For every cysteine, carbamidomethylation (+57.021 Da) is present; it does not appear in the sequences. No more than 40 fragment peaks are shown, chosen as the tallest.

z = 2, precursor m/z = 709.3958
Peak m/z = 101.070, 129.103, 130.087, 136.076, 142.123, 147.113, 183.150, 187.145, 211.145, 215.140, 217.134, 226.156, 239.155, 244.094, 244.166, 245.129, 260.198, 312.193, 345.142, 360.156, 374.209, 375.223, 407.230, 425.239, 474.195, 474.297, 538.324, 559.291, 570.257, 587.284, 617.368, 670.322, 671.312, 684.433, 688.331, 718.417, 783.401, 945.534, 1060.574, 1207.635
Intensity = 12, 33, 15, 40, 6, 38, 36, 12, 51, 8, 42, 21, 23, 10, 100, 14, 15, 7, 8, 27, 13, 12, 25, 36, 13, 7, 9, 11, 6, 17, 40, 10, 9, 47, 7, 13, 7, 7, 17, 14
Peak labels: y1 +K (147.113); y2 +P (244.166); y3 +Y (407.230); y5 +PL (617.368); y6 +T (718.417); y9 +DNL (1060.574); y10 +F (1207.635); b2 +IP (211.145); b5 +FDN (587.284); y1-H2O (129.103); y1-NH3 (130.087); y2-H2O (226.156); b5-NH3 (570.257); b7-H2O (783.401); a2 (183.150); a5 (559.291); int LT-CO (187.145); int LT (215.140); int PF-CO (217.134); int PF (245.129); int LTP (312.193); int PFD (360.156); int PLY (374.209); int PFDNLT (688.331); imm(Y) (136.076)
Proposed peptides:
* IPFDNLTPLYPK	high
Chemical formula: C69H104N14O18; Explained intensity: 73%; Backbone bonds with an ion: 8 of 11; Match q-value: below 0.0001; Neutral mass: 1416.777 Da

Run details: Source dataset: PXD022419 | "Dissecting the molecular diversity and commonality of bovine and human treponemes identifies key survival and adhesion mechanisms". Experimental condition: material: cell pellet. The proteins had been digested by trypsin. Analysis was carried out on Q Exactive.